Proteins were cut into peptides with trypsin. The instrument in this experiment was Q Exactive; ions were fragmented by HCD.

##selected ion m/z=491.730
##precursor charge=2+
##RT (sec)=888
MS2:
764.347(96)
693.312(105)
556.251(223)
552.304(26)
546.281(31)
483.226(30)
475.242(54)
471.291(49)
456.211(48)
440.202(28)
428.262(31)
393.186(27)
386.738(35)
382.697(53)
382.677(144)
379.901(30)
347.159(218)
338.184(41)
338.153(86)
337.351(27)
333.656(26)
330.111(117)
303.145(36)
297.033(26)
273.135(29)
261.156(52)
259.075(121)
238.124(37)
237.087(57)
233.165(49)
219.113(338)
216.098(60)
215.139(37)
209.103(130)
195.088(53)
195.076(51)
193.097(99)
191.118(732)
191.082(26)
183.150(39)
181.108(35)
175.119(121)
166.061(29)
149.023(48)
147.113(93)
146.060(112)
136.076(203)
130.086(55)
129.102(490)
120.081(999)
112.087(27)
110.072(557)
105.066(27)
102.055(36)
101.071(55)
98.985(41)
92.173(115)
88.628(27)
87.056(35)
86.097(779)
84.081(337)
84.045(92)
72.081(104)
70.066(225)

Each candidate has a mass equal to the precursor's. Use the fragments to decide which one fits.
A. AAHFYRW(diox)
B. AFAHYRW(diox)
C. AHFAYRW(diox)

AFAHYRW(diox) (B).

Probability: 90%
Ions assigned:
H immonium	110.072
R-NH3 immonium	112.087
F immonium	120.081
Y immonium	136.076
internal AH-CO	181.108
a2	191.118
internal AH	209.103
b2	219.113
y1	237.087
y4^2+	347.159
y5^2+	382.677
y2	393.186
y6^2+	456.211
y3	556.251
y4	693.312
y5	764.347